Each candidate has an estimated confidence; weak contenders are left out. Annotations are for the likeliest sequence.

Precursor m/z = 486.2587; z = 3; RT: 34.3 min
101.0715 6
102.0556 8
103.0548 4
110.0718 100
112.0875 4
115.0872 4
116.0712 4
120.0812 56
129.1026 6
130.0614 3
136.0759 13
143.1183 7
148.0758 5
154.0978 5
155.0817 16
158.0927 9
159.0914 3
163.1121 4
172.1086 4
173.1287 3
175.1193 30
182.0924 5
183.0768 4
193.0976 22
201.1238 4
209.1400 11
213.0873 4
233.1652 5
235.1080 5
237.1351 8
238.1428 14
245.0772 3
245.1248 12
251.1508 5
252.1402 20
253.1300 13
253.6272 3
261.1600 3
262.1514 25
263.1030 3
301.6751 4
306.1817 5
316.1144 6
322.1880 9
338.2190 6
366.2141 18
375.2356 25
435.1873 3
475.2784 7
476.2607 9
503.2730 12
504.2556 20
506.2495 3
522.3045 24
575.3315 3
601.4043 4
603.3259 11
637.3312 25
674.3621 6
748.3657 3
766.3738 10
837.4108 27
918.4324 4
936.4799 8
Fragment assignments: 110.0718 (imm. H) | 120.0812 (imm. F) | 175.1193 (y(1)) | 837.4108 (y(7)) | 262.1514 (y(2)) | 375.2356 (y(3)) | 637.3312 (y(5)) | 522.3045 (y(4)) | 252.1402 (b(5)-H2O++) | 504.2556 (b(5)-NH3) | 366.2141 (b(4)-H2O) | 253.1300 (b(3)-H2O) | 245.1248 (y(2)-NH3) | 503.2730 (b(5)-H2O) | 209.1400 (internal HV-CO) | 603.3259 (b(6)-NH3) | 766.3738 (y(6)) | 158.0927 (y(1)-NH3) | 322.1880 (internal ALH) | 237.1351 (internal HV) | 936.4799 (y(8)) | 102.0556 (imm. E) | 674.3621 (b(7)-NH3) | 316.1144 (internal AED) | 101.0715 (a(1)) | 251.1508 (internal LH) | 182.0924 (b(2)-H2O) | 235.1080 (internal DF-CO) | 233.1652 (internal FI-CO) | 112.0875 (imm. R-NH3) | 172.1086 (a(2)) | 918.4324 (b(9)-NH3) | 183.0768 (b(2)-NH3) | 301.6751 (b(6)-H2O++) | 201.1238 (internal IS) | 173.1287 (internal IS-CO) | 261.1600 (internal FI) | 263.1030 (internal DF) | 748.3657 (y(6)-H2O) | 245.0772 (internal ED)
Best candidate: QAALHVAEDFISR
Confidence in the match: 99%
Mods: none
Chemical formula: C64H101N19O20
Calculated mass: 1455.7470 Da
Mass error: +5.0 ppm
Matched intensity: 78%
Backbone bonds with an ion: 8 of 12
Stretches of unproven order: Q1-H5

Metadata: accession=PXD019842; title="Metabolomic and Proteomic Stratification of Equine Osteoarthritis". The sample is from Equus caballus. Proteins were cut into peptides with trypsin. Spectra were acquired on Q Exactive.